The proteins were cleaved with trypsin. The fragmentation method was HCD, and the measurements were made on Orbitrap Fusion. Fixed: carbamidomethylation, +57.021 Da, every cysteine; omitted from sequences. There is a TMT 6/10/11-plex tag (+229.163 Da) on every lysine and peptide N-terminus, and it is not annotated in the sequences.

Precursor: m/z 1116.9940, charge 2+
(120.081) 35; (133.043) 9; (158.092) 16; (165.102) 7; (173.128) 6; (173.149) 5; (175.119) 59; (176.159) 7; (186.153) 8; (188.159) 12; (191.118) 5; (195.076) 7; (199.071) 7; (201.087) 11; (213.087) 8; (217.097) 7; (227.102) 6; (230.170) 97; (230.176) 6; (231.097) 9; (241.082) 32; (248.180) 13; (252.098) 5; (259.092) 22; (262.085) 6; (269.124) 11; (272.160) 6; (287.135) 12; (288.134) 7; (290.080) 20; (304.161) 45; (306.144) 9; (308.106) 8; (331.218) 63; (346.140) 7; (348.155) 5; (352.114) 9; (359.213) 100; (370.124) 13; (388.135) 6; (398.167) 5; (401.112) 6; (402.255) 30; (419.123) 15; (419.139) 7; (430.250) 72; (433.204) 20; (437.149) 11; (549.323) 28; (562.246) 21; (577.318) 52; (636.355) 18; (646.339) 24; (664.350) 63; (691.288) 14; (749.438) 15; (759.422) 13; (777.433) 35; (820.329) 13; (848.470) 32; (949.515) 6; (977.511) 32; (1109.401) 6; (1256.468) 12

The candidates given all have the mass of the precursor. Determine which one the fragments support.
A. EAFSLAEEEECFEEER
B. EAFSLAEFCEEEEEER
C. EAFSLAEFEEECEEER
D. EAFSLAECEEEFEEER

B, peptide EAFSLAEFCEEEEEER. Series b and y, matched ions: 12 for A, 15 for B, 13 for C and 12 for D.

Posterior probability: 99%
Assignments:
  175.119 y1+
  304.161 y2+
  433.204 y3+
  562.246 y4+
  691.288 y5+
  820.329 y6+
  1109.401 y8+
  1256.468 y9+
  359.213 b1+
  430.250 b2+
  577.318 b3+
  664.350 b4+
  777.433 b5+
  848.470 b6+
  977.511 b7+
  158.092 y1-NH3+
  287.135 y2-NH3+
  646.339 b4-H2O+
  759.422 b5-H2O+
  331.218 a1+
  402.255 a2+
  549.323 a3+
  636.355 a4+
  749.438 a5+
  949.515 a7+
  201.087 int(AE)
  231.097 int(EE-CO)
  241.082 int(EE-H2O)
  259.092 int(EE)
  262.085 int(CE-CO)
  272.160 int(SLA)
  288.134 int(AFS-H2O)
  290.080 int(CE)
  306.144 int(AFS)
  308.106 int(FC)
  348.155 int(AEF)
  370.124 int(EEE-H2O)
  388.135 int(EEE)
  401.112 int(CEE-H2O)
  419.123 int(CEE)
  419.139 int(EFC-H2O)
  437.149 int(EFC)
  120.081 F immonium
  133.043 C(cam) immonium
  230.170 tag ion